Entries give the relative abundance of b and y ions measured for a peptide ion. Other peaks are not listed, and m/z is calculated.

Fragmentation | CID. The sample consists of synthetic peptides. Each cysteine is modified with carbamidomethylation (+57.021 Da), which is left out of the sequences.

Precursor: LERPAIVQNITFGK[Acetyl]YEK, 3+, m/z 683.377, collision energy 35
-----
243.134 (2) b2
276.155 (2) y2
390.242 (4) b7^2
399.235 (4) b3
407.211 (2) y6^2
439.219 (7) y3
454.272 (9) b8^2
457.735 (4) y7^2
511.293 (21) b9^2
514.277 (4) y8^2
567.325 (3) b5
567.835 (100) b10^2
571.298 (6) y9^2
609.324 (15) y4
618.359 (21) b11^2
635.327 (7) y10^2
666.346 (34) y5
691.893 (4) b12^2
720.404 (5) b13^2
741.404 (3) y12^2
779.477 (7) b7
805.457 (11) b14^2
813.414 (26) y6
825.448 (4) y14^2
886.988 (4) b15^2
903.499 (3) y15^2
907.536 (6) b8
914.462 (66) y7
951.510 (19) b16^2
1021.579 (5) b9
1027.546 (5) y8
1134.663 (3) b10
1141.589 (5) y9
-----

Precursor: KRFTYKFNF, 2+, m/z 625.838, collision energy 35
-----
267.163 (12) b4^2
280.129 (10) y2
285.203 (12) b2
410.205 (6) y6^2
412.742 (12) b6^2
427.198 (6) y3
432.272 (4) b3
483.740 (6) y7^2
486.277 (20) b7^2
533.319 (10) b4
543.298 (100) b8^2
555.293 (16) y4
561.790 (32) y8^2
696.383 (16) b5
718.356 (8) y5
819.404 (2) y6
824.478 (40) b6
966.472 (6) y7
971.546 (34) b7
1085.589 (6) b8
-----

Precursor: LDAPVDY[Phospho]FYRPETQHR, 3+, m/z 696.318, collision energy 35
-----
229.118 (9) b2
300.155 (8) b3
312.178 (3) y2
384.193 (3) y6^2
440.236 (2) y3
462.244 (8) y7^2
496.277 (3) b5
541.284 (2) y4
543.776 (6) y8^2
611.304 (5) b6
617.310 (8) y9^2
660.787 (12) b10^2
670.327 (9) y5
738.825 (17) y10^2
767.379 (14) y6
796.338 (40) y11^2
845.872 (42) y12^2
854.333 (3) b7
894.399 (100) y13^2
929.917 (52) y14^2
987.431 (12) y15^2
1001.402 (2) b8
-----

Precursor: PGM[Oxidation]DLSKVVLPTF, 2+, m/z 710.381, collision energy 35
-----
267.134 (5) y2
302.117 (1) b3
364.187 (41) y3
417.144 (4) b4
477.271 (16) y4
528.792 (2) b10^2
530.228 (6) b5
559.826 (1) y10^2
576.339 (2) y5
577.318 (11) b11^2
617.260 (5) b6
627.842 (24) b12^2
633.344 (2) y11^2
661.855 (2) y12^2
675.408 (3) y6
745.355 (4) b7
803.503 (3) y7
844.423 (6) b8
890.535 (8) y8
943.492 (29) b9
1003.619 (3) y9
1056.576 (100) b10
1118.646 (2) y10
-----

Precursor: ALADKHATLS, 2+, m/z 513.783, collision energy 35
-----
185.128 (21) b2
219.134 (8) y2
256.166 (5) b3
320.182 (2) y3
328.690 (4) y6^2
354.195 (1) b7^2
371.193 (8) b4
386.203 (4) y7^2
391.219 (2) y4
404.719 (26) b8^2
421.722 (61) y8^2
461.261 (100) b9^2
478.264 (19) y9^2
499.287 (2) b5
528.278 (4) y5
636.346 (2) b6
656.373 (12) y6
707.383 (15) b7
771.400 (15) y7
808.431 (19) b8
842.437 (42) y8
-----

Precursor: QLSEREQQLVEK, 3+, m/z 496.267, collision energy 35
-----
276.155 (6) y2
375.224 (11) y3
488.308 (17) y4
515.288 (39) y8^2
579.809 (17) y9^2
614.326 (11) b5
616.366 (17) y5
623.325 (100) y10^2
670.844 (6) b11^2
744.425 (6) y6
-----